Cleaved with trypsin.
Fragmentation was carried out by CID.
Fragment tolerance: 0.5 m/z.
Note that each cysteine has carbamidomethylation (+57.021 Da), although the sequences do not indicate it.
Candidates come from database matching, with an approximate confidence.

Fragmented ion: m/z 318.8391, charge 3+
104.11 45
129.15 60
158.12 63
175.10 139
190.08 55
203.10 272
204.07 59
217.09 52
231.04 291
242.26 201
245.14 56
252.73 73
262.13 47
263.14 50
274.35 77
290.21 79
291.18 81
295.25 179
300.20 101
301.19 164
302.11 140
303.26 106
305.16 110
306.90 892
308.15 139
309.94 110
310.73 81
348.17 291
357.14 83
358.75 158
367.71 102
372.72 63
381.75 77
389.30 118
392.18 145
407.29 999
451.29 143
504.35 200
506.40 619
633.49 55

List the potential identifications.
#1 KLFDEFR (0.98)

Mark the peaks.
y1 175.10; y3 451.29; y5^2+ 357.14; b2 242.26; b3 389.30; b4 504.35; b4^2+ 252.73; b5 633.49; y1-17 158.12; y5-18^2+ 348.17; b6-18^2+ 381.75